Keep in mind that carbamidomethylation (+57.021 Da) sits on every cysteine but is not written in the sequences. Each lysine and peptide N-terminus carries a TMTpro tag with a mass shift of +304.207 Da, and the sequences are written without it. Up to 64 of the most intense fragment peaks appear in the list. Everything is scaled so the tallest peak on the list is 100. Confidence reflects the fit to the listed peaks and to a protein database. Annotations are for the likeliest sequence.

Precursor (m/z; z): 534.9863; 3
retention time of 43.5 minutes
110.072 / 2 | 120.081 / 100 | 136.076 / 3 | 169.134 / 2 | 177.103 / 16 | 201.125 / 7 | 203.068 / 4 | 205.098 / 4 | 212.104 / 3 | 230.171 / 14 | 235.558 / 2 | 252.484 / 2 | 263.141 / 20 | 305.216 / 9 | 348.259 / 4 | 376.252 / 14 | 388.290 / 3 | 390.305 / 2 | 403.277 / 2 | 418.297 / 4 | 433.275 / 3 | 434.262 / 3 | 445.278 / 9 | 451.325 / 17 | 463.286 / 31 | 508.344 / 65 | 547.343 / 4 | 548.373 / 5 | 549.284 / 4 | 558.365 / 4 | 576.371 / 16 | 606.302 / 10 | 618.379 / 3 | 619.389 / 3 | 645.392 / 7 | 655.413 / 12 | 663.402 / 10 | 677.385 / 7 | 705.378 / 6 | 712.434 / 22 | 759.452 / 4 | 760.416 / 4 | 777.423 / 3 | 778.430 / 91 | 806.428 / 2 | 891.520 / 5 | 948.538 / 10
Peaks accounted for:
120.081  immonium F
177.103  internal-GF-CO
201.125  internal-SL
203.068  internal-SD
205.098  internal-GF
305.216  cleaved tag
348.259  a1
376.252  b1
445.278  b2-H2O
451.325  y1
463.286  b2
508.344  y2
548.373  a3
558.365  b3-H2O
576.371  b3
645.392  b4-H2O
655.413  y3
663.402  b4
712.434  y4
760.416  b5-H2O
778.430  b5
891.520  b6
948.538  b7
Peptide candidates: {"ASLSDIGFGK": "very high, 99%"}
PTMs: only the fixed ones; Share of listed intensity explained: 81%; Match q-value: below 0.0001; Residues the ladder does not order: none

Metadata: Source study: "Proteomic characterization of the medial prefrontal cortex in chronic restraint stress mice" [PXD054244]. The sample under study is from Mus musculus. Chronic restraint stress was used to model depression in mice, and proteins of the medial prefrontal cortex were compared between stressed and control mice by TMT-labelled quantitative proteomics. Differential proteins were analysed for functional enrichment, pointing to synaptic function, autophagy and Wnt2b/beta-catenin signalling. Experimental condition: material: medial prefrontal cortex. The proteins were cleaved with trypsin. Mass spectrometer used: Orbitrap Fusion Lumos.